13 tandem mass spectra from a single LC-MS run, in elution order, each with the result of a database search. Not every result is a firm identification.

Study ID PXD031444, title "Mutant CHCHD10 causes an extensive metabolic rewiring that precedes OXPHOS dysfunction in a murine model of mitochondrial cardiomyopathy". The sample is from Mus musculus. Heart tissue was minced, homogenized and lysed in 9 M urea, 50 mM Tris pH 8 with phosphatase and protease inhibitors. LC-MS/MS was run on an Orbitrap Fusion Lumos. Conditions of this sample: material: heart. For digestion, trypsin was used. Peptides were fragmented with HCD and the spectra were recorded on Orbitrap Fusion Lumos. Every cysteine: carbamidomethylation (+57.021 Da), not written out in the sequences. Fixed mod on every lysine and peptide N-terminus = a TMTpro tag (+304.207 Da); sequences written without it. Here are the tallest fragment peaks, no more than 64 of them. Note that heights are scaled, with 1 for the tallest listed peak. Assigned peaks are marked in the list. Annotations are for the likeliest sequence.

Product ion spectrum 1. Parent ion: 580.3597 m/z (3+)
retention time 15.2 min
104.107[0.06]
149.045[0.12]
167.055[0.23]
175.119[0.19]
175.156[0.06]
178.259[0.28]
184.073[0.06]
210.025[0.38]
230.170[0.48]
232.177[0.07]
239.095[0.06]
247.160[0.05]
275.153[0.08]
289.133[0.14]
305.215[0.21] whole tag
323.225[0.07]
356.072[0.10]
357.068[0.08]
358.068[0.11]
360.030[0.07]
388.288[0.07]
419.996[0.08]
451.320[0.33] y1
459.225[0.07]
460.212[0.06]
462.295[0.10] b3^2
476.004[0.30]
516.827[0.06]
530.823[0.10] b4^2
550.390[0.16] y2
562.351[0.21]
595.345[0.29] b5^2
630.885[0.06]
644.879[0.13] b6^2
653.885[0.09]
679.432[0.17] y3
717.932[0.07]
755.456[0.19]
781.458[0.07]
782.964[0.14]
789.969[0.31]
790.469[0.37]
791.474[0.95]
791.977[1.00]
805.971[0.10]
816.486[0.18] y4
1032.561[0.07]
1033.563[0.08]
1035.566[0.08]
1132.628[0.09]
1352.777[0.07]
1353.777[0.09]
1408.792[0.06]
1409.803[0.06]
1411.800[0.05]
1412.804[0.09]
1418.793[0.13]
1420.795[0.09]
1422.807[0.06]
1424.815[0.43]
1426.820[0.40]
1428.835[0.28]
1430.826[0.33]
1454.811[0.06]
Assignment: GKEHEVK (90%)
Modifications: only the fixed ones; Mass error: +0.8 ppm; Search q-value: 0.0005; Protein's organism: Mus musculus

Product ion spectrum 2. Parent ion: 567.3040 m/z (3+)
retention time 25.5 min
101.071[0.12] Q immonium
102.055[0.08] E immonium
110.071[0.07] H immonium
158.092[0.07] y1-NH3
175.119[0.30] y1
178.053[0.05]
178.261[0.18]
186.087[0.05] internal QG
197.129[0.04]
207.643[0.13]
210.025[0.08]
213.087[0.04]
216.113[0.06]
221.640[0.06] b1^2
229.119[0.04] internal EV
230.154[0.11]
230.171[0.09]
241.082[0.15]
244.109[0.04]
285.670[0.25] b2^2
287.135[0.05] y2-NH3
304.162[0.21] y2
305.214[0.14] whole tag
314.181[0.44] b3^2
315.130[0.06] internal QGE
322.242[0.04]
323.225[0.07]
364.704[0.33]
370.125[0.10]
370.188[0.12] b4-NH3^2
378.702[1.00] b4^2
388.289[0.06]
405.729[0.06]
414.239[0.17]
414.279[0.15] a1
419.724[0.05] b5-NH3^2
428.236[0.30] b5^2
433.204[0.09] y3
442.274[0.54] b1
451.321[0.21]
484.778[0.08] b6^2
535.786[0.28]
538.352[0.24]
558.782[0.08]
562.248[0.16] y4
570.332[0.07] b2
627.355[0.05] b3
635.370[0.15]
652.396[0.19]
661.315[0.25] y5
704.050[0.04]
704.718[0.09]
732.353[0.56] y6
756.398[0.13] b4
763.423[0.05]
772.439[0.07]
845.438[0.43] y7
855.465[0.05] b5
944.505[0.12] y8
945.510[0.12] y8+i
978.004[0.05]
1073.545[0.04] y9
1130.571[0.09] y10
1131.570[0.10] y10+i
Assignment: HQGEVLAVEEER (99%)
Modifications: only the fixed ones; Mass error: +2.4 ppm; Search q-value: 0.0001; Protein's organism: Mus musculus

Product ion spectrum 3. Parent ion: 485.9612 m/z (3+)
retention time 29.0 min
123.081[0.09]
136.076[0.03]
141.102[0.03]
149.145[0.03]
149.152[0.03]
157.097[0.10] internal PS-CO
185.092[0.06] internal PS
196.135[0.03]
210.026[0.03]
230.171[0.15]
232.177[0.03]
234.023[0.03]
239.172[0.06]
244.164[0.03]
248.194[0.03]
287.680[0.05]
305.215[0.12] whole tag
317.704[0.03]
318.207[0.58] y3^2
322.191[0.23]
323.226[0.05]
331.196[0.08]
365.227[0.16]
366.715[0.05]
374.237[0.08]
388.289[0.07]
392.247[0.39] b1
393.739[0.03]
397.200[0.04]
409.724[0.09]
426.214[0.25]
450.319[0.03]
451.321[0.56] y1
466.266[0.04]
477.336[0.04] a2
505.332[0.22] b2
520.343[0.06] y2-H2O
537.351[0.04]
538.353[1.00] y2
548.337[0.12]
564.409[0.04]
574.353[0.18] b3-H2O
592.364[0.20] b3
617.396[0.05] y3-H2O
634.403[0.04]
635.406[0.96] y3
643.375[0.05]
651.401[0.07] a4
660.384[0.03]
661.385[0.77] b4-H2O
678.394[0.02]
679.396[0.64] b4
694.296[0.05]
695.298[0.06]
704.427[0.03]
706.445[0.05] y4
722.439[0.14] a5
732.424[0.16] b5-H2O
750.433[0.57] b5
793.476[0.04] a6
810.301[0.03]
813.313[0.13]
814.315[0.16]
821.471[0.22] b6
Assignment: SISSAAPSK (99%)
Modifications: only the fixed ones; Mass error: +1.9 ppm; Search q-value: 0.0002; Protein's organism: Mus musculus

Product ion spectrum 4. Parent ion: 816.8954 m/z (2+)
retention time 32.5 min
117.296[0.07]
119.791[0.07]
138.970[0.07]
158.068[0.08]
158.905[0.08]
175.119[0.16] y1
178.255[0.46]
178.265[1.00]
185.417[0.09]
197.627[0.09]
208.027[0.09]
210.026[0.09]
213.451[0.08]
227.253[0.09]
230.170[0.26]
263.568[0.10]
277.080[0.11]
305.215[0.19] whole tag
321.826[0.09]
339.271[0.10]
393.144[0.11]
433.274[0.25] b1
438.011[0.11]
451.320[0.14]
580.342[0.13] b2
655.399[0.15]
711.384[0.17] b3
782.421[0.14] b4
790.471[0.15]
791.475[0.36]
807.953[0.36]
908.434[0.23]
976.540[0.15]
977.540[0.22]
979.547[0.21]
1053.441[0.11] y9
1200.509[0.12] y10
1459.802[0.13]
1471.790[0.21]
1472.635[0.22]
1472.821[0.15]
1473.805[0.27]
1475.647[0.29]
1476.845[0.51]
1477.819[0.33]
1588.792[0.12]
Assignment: QFMACTQASER (90%)
Modifications: only the fixed ones; Mass error: +2.6 ppm; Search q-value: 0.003; Protein's organism: Mus musculus

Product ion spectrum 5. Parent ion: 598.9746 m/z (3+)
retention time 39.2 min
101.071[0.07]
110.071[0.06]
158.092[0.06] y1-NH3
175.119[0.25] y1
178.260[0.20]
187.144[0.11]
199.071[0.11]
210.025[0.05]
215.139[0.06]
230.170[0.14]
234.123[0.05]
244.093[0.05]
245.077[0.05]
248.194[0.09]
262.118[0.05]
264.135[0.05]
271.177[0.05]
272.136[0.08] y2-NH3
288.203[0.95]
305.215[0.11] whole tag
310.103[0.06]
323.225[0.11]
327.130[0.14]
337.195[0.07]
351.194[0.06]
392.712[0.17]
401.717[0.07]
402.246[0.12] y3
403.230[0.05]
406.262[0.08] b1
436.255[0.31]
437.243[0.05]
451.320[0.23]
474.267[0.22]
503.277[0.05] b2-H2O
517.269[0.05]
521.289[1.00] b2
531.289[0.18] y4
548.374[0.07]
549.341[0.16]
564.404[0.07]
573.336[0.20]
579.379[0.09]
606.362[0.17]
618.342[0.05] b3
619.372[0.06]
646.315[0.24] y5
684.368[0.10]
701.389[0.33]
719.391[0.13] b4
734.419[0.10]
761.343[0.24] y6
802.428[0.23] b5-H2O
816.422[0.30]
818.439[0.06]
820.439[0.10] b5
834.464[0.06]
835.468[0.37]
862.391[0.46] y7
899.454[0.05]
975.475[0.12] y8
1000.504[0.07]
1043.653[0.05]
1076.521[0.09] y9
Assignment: TDPTTLTDDEINR (99%)
Modifications: only the fixed ones; Mass error: +2.9 ppm; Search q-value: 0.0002; Protein's organism: Mus musculus

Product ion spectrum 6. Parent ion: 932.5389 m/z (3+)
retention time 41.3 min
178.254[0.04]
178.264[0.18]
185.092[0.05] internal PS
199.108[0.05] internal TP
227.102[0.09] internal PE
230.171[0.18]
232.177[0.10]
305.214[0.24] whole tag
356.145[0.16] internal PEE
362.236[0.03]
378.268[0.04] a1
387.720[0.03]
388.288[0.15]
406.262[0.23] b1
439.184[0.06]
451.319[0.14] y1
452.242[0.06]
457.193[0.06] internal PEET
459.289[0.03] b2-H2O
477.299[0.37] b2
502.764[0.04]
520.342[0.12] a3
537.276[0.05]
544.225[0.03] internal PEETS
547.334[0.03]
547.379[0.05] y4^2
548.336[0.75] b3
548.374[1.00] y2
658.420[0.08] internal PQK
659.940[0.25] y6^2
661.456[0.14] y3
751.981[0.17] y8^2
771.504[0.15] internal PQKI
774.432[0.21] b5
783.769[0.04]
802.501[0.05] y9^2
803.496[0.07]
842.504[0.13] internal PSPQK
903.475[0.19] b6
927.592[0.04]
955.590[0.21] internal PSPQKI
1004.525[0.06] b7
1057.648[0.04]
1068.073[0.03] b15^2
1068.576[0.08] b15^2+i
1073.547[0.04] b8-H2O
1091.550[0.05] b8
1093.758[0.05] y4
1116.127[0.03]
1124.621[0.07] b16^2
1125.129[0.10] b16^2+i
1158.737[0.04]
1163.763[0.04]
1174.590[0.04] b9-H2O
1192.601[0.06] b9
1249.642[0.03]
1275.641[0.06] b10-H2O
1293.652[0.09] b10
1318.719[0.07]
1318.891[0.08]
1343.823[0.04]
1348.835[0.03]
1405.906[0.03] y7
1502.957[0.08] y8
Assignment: TAAPEETSTTPSPQKIPK (99%)
Modifications: only the fixed ones; Mass error: +1.8 ppm; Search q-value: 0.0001; Protein's organism: Mus musculus

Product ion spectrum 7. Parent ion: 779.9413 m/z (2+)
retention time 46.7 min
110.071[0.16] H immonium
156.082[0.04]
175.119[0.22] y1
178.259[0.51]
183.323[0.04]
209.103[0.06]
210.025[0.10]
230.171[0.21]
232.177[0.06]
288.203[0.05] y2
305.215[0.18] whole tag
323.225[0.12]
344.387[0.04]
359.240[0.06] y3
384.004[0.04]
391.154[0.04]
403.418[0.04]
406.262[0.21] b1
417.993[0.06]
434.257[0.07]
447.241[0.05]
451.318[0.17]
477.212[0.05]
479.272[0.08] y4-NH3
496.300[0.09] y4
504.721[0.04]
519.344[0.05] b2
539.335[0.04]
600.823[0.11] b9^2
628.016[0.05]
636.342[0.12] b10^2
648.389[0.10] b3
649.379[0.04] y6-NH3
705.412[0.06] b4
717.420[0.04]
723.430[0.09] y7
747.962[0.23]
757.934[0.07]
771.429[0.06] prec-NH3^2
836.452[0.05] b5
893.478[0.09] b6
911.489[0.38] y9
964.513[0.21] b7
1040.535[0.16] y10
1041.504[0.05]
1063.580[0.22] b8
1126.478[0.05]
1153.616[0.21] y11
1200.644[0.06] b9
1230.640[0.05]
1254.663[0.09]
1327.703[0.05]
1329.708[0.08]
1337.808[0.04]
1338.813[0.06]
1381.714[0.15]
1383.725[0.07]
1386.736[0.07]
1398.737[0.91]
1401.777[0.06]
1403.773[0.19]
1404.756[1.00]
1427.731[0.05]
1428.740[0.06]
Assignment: TLEGMGAVHALR (99%)
Modifications: only the fixed ones; Mass error: +3.8 ppm; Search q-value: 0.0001; Protein's organism: Mus musculus

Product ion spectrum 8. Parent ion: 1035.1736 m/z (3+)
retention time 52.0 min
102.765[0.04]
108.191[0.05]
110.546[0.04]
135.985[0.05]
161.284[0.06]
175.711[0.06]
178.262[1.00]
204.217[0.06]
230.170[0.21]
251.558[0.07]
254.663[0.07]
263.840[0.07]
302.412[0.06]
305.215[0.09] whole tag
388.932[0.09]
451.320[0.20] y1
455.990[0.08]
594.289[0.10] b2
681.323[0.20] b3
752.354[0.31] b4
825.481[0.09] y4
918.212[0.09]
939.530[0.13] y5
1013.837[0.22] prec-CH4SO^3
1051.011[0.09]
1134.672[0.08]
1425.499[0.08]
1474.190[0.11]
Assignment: CESAPGCGVWQRPM[Oxidation]IDNPNYK (90%)
Modifications: oxidation on M14; Mass error: +0.6 ppm; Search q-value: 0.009; Protein's organism: Mus musculus

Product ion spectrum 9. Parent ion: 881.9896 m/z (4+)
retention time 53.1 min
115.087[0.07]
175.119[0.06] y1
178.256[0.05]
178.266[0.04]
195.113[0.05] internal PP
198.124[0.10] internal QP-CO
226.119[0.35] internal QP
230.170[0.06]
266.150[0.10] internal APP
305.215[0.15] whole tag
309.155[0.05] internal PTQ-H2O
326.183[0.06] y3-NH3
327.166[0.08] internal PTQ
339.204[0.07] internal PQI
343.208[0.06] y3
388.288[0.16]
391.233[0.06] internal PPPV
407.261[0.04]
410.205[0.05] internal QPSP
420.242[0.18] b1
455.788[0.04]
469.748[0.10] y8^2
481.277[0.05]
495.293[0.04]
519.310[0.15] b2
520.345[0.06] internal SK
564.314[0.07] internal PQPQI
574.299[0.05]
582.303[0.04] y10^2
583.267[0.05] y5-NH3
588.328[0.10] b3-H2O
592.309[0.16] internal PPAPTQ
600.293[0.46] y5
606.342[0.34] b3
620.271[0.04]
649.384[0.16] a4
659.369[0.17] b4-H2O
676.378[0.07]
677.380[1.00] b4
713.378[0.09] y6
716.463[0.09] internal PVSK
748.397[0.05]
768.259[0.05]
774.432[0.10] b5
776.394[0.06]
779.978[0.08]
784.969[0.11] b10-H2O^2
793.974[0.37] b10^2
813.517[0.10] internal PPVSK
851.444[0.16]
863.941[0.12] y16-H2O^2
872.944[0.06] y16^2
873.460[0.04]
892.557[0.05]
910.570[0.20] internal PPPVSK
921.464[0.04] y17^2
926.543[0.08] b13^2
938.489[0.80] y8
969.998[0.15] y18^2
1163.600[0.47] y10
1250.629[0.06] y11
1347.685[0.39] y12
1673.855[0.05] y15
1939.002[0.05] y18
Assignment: DVSAPPPVSKPPAPTQPSPQPQIPCPAR (99%)
Modifications: only the fixed ones; Mass error: +5.3 ppm; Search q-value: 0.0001; Protein's organism: Mus musculus

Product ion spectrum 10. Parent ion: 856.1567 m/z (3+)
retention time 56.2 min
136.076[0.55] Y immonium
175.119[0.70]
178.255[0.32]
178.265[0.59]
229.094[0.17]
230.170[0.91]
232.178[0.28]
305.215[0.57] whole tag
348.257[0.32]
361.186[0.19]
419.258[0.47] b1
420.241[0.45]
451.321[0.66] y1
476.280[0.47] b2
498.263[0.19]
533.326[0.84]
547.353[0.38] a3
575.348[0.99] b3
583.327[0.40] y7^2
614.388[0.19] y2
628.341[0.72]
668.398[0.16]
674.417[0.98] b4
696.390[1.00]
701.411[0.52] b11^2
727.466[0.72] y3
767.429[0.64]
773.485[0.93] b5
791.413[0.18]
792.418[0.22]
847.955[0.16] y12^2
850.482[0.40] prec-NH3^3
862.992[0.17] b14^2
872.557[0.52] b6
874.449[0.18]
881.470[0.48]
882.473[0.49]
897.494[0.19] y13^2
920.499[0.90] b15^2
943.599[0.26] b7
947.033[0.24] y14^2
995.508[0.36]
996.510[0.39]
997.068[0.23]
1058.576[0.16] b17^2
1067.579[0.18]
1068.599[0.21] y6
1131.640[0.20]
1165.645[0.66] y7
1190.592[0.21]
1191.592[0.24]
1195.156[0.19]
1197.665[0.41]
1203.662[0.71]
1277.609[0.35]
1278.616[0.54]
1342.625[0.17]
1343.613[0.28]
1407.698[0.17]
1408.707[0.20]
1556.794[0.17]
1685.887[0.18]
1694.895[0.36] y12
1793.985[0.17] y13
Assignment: NGVVVVATSNRPPEDLYK (99%)
Modifications: only the fixed ones; Mass error: +2.8 ppm; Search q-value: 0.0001; Protein's organism: Mus musculus

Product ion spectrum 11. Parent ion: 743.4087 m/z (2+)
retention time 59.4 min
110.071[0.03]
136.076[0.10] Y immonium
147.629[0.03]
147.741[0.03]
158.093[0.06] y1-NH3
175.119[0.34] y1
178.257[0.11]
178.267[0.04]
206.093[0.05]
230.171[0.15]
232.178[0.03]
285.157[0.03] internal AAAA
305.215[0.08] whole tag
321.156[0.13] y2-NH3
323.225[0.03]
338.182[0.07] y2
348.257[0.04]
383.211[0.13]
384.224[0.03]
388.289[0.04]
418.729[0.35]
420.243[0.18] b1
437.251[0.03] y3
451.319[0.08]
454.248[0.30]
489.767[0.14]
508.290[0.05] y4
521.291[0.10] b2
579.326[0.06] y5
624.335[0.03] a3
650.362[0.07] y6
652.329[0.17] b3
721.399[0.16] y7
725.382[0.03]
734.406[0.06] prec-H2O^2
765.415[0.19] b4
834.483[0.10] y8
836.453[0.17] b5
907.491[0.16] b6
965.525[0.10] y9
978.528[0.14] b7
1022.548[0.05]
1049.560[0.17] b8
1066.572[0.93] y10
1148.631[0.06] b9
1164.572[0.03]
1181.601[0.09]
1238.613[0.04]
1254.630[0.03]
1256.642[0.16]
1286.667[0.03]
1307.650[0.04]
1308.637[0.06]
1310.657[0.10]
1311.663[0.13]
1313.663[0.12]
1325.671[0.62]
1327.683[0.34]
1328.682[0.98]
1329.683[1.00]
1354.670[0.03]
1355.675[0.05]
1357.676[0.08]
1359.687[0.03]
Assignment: DTMLAAAAVYR (99%)
Modifications: only the fixed ones; Mass error: +3.1 ppm; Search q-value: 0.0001; Protein's organism: Mus musculus

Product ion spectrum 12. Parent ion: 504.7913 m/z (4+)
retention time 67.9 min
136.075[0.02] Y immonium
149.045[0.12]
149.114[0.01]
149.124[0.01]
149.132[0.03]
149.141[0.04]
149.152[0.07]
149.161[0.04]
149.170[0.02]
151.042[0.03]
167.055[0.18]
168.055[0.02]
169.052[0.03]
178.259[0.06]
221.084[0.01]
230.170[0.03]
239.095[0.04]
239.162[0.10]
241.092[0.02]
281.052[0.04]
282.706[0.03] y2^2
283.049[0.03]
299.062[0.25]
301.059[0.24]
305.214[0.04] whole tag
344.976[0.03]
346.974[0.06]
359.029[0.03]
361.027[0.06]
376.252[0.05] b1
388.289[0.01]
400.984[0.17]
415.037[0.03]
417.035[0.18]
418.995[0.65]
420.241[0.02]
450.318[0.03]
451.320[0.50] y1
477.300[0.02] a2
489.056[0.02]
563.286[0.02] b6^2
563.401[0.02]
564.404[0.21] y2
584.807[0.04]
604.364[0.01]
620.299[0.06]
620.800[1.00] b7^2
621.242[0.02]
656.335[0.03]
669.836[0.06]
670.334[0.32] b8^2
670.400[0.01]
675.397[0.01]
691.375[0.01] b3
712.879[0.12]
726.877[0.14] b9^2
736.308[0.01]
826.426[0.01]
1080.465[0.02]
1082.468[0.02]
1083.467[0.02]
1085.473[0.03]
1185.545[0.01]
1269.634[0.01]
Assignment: AEWYRDDVLLK (99%)
Modifications: only the fixed ones; Mass error: +1.2 ppm; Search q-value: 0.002; Protein's organism: Mus musculus

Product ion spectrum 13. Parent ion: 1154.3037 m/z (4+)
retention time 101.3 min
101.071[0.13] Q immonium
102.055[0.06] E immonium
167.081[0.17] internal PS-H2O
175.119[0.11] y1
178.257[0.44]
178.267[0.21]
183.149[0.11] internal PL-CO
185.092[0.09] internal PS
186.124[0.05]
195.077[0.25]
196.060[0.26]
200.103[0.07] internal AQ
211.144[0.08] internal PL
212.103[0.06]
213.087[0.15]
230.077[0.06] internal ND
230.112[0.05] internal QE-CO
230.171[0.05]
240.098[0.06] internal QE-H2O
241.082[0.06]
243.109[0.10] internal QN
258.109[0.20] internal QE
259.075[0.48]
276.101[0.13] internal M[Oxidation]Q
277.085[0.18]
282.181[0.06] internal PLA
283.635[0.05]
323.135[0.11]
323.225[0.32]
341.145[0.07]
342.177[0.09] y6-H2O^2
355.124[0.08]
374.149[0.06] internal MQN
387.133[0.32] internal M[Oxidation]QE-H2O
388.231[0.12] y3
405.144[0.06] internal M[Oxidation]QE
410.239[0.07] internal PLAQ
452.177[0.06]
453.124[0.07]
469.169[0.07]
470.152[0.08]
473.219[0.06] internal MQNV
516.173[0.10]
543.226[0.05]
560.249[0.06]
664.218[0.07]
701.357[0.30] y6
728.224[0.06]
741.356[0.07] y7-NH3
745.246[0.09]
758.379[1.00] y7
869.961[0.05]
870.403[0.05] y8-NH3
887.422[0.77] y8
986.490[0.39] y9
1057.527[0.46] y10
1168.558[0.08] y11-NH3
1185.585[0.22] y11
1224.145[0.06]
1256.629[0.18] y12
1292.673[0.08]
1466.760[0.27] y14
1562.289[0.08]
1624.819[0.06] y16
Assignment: EM[Oxidation]QENDASMQNVVFDYLHATAFQGTPLAQAVEGPSENVR (60%); EMQENDASM[Oxidation]QNVVFDYLHATAFQGTPLAQAVEGPSENVR (30%)
The site of the modification is ambiguous.
Protein's organism: Mus musculus